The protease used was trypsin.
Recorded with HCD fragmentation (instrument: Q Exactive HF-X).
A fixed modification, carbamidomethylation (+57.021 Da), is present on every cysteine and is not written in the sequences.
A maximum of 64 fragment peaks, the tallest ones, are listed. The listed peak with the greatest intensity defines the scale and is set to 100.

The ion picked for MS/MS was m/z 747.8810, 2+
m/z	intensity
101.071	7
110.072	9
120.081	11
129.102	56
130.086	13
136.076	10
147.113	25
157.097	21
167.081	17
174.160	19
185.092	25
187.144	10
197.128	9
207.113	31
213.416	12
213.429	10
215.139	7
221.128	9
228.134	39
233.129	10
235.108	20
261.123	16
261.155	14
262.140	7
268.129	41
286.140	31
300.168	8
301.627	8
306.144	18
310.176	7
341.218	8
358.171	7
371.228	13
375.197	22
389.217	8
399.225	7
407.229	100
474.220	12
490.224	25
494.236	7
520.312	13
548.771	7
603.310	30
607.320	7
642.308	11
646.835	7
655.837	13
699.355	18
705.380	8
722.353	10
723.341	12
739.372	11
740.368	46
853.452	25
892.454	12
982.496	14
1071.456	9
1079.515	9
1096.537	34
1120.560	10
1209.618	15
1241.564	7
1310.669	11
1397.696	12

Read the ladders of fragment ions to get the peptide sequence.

In neutral form, the 2+ precursor at m/z 747.8810 has a mass of 1493.747 Da.

Stepping through the y ions from the C-terminus, beginning from water plus a proton (19.018):
y1 147.113: +128.095 = K
y2 261.155: +114.042 = N
y3 375.197: +114.042 = N
y4 490.224: +115.027 = D
y5 603.310: +113.086 = L/I
y6 740.368: +137.058 = H
y7 853.452: +113.084 = L/I
y8 982.496: +129.044 = E
y9 1096.537: +114.041 = N
y10 1209.618: +113.081 = L/I
y11 1310.669: +101.051 = T
y12 1397.696: +87.027 = S
How far from the last y ion to MH+? 97.06 = P

From a start of one proton (1.007), the b ions read from the N-terminal end:
b2 185.092: +184.085 = a gap, perhaps P + S
b3 286.140: +101.048 = T
b4 399.225: +113.085 = L/I
b6 642.308: +243.083 = a gap, perhaps D + Q, or E + N, or G + W
b8 892.454: +250.146 = a gap, perhaps H + L/I
b10 1120.560: +228.106 = a gap, perhaps D + L/I, or E + V, or M + P
Last b ion to whole peptide (MH+, less water): 356.18 = a stretch of undetermined residues

matched_peptide = PSTLNELHLDNNK; calculated_mass = 1493.747 Da. These steps cannot tell L from I.

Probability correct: 99%
Fragment annotation: Imm-H 110.072; y1-H2O 129.102; y1-NH3 130.086; y1 147.113; a2 157.097; b2-H2O 167.081; b2 185.092; TL-CO internal 187.144; TL-H2O internal 197.128; TL internal 215.139; LN internal 228.134; y2 261.155; b3-H2O 268.129; b3 286.140; y3-NH3 358.171; a4 371.228; y3 375.197; b4 399.225; y4 490.224; NELH internal 494.236; y9(2+) 548.771; y5 603.310; b6 642.308; y11-H2O(2+) 646.835; y11(2+) 655.837; y12(2+) 699.355; y6-H2O 722.353; y6-NH3 723.341; precursor-NH3(2+) 739.372; y6 740.368; y7 853.452; b8 892.454; y8 982.496; y9-NH3 1079.515; y9 1096.537; b10 1120.560; y10 1209.618; y11 1310.669; y12 1397.696